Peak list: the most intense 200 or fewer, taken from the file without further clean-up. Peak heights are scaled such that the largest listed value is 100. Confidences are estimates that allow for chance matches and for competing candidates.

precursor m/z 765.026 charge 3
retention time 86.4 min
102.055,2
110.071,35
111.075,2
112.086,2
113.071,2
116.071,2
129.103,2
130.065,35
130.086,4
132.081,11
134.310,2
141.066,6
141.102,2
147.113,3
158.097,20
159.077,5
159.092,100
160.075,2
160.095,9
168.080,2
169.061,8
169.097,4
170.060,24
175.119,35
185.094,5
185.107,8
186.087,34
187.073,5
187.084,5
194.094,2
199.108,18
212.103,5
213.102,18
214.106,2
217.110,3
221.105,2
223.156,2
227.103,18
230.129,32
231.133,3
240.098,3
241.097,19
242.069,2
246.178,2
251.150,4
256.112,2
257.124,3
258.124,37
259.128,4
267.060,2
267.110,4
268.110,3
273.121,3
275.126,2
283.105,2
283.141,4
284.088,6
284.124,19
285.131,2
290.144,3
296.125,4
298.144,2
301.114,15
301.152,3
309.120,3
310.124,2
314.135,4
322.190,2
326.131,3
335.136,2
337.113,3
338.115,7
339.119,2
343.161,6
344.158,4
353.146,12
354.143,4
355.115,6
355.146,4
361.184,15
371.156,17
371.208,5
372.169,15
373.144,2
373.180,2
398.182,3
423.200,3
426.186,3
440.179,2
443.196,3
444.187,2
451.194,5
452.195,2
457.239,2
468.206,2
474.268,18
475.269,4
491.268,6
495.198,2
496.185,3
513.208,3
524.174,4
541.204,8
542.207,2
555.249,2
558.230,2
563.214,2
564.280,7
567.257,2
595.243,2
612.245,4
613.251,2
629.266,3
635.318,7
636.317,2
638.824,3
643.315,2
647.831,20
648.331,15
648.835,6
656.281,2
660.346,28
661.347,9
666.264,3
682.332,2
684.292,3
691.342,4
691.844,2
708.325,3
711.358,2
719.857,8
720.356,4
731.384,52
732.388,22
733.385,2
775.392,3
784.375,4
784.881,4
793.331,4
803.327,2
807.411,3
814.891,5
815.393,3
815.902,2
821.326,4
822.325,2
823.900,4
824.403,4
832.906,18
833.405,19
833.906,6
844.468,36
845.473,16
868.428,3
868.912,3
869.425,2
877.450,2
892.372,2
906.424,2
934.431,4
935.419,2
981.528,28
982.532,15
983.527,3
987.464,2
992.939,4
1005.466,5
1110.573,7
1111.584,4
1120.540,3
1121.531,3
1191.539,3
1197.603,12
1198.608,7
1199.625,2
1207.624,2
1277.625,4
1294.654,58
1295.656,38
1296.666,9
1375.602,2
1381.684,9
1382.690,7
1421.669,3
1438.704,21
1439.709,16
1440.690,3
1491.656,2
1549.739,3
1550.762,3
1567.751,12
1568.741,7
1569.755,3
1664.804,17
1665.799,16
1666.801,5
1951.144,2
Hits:
#1 WANADAPEGSPSEHLAWLADR - 0.99
Modified residues: none; Chemical formula: C101H145N29O33; Matched intensity: 74%; Bond coverage: 18 of 20; Source protein: Plant-type L-asparaginase (JK351_04110, A0A8T5BZ86); Protein positions: 137-157; Precursor neutral mass: 2292.056 Da
Annotated peaks:
159.09,imm W
1294.65,y11
731.38,y6
1295.66,y11 iso1
258.12,b2
844.47,y7
110.07,imm H
175.12,y1
186.09,AN internal
230.13,a2
981.53,y8
660.35,y5
732.39,y6 iso1
1438.70,y13
647.83,y11^2+
833.41,y15^2+ iso1
284.12,DAP internal
832.91,y15^2+
199.11,PE-28 internal
227.10,PE internal
474.27,y4
371.16,PEGS internal
1664.80,y15
1665.80,y15 iso1
1439.71,y13 iso1
845.47,y7 iso1
982.53,y8 iso1
648.33,y11^2+ iso1
301.11,NAD internal
372.17,b3
361.18,y3
1197.60,y10
1567.75,y14
1381.68,y12
160.10,imm W iso1
1296.67,y11 iso2
661.35,y5 iso1
719.86,y13^2+
541.20,b5-17
564.28,PSEHL internal
1110.57,y9
1568.74,y14 iso1
1382.69,y12 iso1
635.32,PSEHLA internal
1198.61,y10 iso1
491.27,y8^2+
833.91,y15^2+ iso2
648.84,y11^2+ iso2
185.09,SP internal
1666.80,y15 iso2
451.19,PSEH internal
187.07,AD internal
371.21,LAW internal
159.08,AD-28 internal
784.88,y14^2+ iso1
720.36,y13^2+ iso1
1277.63,y11-17
824.40,y15-18^2+ iso1
784.38,y14^2+
267.11,EH internal
354.14,SEH internal
344.16,y3-17
296.13,PSE-18 internal
475.27,y4 iso1
691.34,y12^2+
823.90,y15-18^2+
1111.58,y9 iso1
314.14,PSE internal
169.10,AP internal
259.13,b2 iso1
612.25,b6-17
251.15,HL internal
290.14,y2
868.43,y16^2+
629.27,b6
231.13,a2 iso1
638.82,y11-18^2+
1549.74,y14-18
257.12,ANA internal
1569.76,y14 iso2
983.53,y8 iso2
273.12,y2-17
636.32,PSEHLA internal iso1
141.10,AP-28 internal
558.23,b5
691.84,y12^2+ iso1
322.19,HLA internal
452.20,PSEH internal iso1
733.39,y6 iso2
457.24,y4-17
468.21,PEGSP internal
223.16,HL-28 internal
111.08,imm H iso1
112.09,imm R-17
102.06,imm E
643.32,y5-17
613.25,b6-17 iso1
542.21,b5-17 iso1

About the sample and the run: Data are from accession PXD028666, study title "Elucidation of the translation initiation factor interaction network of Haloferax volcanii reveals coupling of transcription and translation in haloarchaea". The sample analysed here came from Haloferax volcanii. Experimental condition: material: cytoplasmic extract, nickel affinity eluate; extract: His6-tag co-affinity isolation, tryptic digest. Digested with trypsin. MS2 spectra: HCD, acquired on LTQ Orbitrap Velos.